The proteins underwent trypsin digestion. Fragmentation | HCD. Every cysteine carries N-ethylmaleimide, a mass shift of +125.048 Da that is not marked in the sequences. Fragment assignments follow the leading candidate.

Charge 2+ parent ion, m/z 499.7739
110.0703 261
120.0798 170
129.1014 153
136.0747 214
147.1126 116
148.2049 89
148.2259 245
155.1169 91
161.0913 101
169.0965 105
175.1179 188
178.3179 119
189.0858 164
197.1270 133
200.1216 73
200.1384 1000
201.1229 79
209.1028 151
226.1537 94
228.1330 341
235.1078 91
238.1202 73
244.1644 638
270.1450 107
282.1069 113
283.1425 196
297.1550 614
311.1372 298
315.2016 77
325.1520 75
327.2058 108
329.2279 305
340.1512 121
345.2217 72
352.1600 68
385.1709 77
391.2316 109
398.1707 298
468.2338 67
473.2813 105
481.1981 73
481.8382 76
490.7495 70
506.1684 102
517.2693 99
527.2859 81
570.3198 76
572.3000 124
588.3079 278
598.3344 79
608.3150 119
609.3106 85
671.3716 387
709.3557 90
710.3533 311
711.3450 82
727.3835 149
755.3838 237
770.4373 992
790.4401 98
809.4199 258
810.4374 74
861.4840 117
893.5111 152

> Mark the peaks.
110.0703 = imm. H | 120.0798 = imm. F | 129.1014 = y1-H2O+ | 147.1126 = y1+ | 189.0858 = b4-NH3++ | 209.1028 = b2+ | 226.1537 = y2-H2O+ | 244.1644 = y2+ | 391.2316 = y3+ | 608.3150 = b6+ | 727.3835 = a7+ | 755.3838 = b7+ | 790.4401 = y7+ | 861.4840 = y8+

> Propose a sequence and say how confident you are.
HAANTLFPK (0.98)

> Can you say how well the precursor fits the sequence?
The m/z calculates to 499.7745, so the error is -1.3 ppm.

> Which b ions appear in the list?
b2, b6 and b7.

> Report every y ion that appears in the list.
y1, y2, y3, y7 and y8.

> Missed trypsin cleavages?
None present.